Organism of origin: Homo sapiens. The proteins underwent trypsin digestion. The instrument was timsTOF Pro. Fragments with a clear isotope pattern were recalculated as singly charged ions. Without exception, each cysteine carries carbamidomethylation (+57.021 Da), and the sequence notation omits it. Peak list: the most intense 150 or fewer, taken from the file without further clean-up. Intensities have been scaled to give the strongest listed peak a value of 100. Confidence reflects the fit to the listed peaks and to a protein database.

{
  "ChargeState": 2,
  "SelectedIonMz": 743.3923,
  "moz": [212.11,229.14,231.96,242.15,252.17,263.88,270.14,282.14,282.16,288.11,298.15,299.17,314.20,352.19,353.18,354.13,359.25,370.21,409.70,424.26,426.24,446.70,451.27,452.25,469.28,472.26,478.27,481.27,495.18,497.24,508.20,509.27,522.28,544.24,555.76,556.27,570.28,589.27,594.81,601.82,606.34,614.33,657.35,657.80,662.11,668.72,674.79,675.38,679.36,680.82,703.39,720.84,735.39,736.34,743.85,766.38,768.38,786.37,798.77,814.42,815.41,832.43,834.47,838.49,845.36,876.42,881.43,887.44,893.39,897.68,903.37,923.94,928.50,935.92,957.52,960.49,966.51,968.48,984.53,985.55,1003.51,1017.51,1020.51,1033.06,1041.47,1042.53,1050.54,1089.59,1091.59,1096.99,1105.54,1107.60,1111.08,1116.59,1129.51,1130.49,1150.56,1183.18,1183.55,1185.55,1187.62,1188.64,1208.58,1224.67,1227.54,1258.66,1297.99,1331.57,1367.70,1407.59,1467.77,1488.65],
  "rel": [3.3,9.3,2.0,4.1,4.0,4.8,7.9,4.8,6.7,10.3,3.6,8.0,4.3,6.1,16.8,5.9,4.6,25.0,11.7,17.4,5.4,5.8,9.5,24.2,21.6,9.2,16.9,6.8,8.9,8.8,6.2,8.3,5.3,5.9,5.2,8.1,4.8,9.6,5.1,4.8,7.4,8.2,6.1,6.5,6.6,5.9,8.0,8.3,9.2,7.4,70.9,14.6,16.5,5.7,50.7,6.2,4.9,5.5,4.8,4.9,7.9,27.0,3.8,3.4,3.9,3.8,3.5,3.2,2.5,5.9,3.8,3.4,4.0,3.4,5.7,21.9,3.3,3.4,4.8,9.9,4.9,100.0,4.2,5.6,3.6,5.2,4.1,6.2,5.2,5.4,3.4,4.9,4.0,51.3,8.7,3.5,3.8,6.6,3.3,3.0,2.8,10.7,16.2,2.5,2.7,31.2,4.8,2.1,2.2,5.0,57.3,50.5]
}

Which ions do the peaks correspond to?
m/z 478.27: y4
m/z 606.34: y5
m/z 703.39: y6
m/z 832.43: y7
m/z 960.49: y8
m/z 1017.51: y9
m/z 1116.59: y10
m/z 1187.62: y11
m/z 1258.66: y12
m/z 679.36: y13^2
m/z 299.17: b3
m/z 370.21: b4
m/z 469.28: b5
m/z 1107.60: b11
m/z 814.42: y7-H2O
m/z 815.41: y7-NH3
m/z 282.14: b3-NH3
m/z 352.19: b4-H2O
m/z 353.18: b4-NH3
m/z 451.27: b5-H2O
m/z 452.25: b5-NH3
m/z 509.27: b6-NH3
m/z 766.38: b8-NH3
m/z 1089.59: b11-H2O
m/z 242.15: internal VAA

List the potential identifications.
QVAAVGQEPQVFGR, probability 0.99

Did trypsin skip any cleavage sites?
No, none.